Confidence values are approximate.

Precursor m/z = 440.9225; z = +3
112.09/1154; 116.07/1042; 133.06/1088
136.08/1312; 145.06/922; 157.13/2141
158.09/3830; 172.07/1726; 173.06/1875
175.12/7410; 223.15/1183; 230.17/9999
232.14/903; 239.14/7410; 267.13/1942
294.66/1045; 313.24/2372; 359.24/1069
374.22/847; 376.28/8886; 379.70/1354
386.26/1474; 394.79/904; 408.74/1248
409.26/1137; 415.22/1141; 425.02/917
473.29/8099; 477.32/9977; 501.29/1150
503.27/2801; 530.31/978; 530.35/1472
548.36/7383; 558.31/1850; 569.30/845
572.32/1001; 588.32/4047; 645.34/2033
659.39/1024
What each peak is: y(1)+ = 376.28; y(2)+ = 477.32; y(3)+ = 548.36; b(2)+ = 473.29; b(3)+ = 588.32; b(3)++ = 294.66; b(4)+ = 645.34; y(3)-H2O+ = 530.35; y(4)-NH3+ = 659.39; int DG-CO = 145.06; int DG = 173.06; int K(+229.16)DG = 530.31; whole tag = 230.17
Sequence: DK(+229.16)DGQATK(+229.16)
Match confidence: confident, 99%
Modified residues: a TMT 6/10/11-plex tag on K2 and a TMT 6/10/11-plex tag on K8
Elemental formula: C50[13C]8H99N13[15N]2O19
Theoretical neutral mass: 1319.7451 Da
Mass error: +0.5 ppm
Intensity explained: 53%
Bonds covered: 6 of 7
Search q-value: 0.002
Source protein: adenylate kinase (CHLRE_12g519950v5, A0A2K3D425)
Residues: 163-170
Taxon: Chlamydomonas reinhardtii
Order taken from the database: D1-K2

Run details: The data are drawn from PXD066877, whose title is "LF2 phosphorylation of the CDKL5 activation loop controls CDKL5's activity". Sample species: Chlamydomonas reinhardtii. Sample details: method: TMT 6-plex, Q Exactive Plus. The peptides come from proteins digested with trypsin. Fragmentation: HCD.